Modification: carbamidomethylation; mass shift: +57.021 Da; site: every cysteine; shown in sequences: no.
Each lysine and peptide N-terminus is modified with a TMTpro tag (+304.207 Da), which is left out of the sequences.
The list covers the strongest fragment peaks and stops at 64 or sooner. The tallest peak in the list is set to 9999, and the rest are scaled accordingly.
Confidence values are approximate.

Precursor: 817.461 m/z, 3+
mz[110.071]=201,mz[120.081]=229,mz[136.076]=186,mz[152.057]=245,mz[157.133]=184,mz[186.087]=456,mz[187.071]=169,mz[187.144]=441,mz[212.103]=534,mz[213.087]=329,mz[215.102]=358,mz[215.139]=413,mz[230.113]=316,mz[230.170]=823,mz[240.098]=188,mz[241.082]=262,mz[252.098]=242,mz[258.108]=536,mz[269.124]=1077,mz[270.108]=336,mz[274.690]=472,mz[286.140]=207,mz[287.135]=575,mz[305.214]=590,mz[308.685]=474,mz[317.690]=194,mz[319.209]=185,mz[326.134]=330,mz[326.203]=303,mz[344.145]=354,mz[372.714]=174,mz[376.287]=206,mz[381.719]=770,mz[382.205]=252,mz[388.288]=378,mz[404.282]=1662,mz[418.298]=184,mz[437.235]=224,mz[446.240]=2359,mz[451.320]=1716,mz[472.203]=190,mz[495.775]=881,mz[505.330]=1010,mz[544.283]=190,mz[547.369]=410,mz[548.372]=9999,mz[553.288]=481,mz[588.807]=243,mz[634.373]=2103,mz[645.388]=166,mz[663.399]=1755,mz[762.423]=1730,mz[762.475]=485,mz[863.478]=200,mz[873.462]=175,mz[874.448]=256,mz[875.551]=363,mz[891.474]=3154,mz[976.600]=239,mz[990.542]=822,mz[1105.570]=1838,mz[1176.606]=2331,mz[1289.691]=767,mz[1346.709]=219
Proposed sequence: VTEQEVDAIGQTLVDPK (99%)
PTMs: only the fixed ones
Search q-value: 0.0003
Source protein: Deoxyhypusine hydroxylase (DOHH, Q9BU89)
Protein positions: 2-18
Stretches of unproven order: Q4-E5, L13-V14
Peak labels:
mz[110.071]=201 "?",mz[120.081]=229 "?",mz[136.076]=186 "?",mz[152.057]=245 "?",mz[157.133]=184 "?",mz[186.087]=456 "internal GQ",mz[187.071]=169 "internal DA",mz[187.144]=441 "internal TL-CO",mz[212.103]=534 "internal QT-H2O",mz[213.087]=329 "internal DP",mz[215.102]=358 "internal VD",mz[215.139]=413 "internal TL",mz[230.113]=316 "internal QT",mz[230.170]=823 "?",mz[240.098]=188 "internal EQ-H2O",mz[241.082]=262 "?",mz[252.098]=242 "?",mz[258.108]=536 "internal EQ",mz[269.124]=1077 "internal GQT-H2O",mz[270.108]=336 "?",mz[274.690]=472 "y2²⁺",mz[286.140]=207 "internal VDA",mz[287.135]=575 "internal GQT",mz[305.214]=590 "intact tag",mz[308.685]=474 "?",mz[317.690]=194 "?",mz[319.209]=185 "?",mz[326.134]=330 "internal EVD-H2O",mz[326.203]=303 "?",mz[344.145]=354 "internal EVD",mz[372.714]=174 "?",mz[376.287]=206 "a1",mz[381.719]=770 "?",mz[382.205]=252 "?",mz[388.288]=378 "?",mz[404.282]=1662 "b1",mz[418.298]=184 "?",mz[437.235]=224 "?",mz[446.240]=2359 "?",mz[451.320]=1716 "y1",mz[472.203]=190 "internal QEVD",mz[495.775]=881 "?",mz[505.330]=1010 "b2",mz[544.283]=190 "?",mz[547.369]=410 "?",mz[548.372]=9999 "y2",mz[553.288]=481 "?",mz[588.807]=243 "?",mz[634.373]=2103 "b3",mz[645.388]=166 "y3-H2O",mz[663.399]=1755 "y3",mz[762.423]=1730 "?",mz[762.475]=485 "?",mz[863.478]=200 "a5",mz[873.462]=175 "b5-H2O",mz[874.448]=256 "b5-NH3",mz[875.551]=363 "y5",mz[891.474]=3154 "b5",mz[976.600]=239 "y6",mz[990.542]=822 "b6",mz[1105.570]=1838 "b7",mz[1176.606]=2331 "b8",mz[1289.691]=767 "b9",mz[1346.709]=219 "b10"

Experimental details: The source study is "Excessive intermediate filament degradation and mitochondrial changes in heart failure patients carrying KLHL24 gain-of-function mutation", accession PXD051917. The sample was obtained from Homo sapiens. enzyme=trypsin. Data were collected with HCD fragmentation on Orbitrap Exploris 480.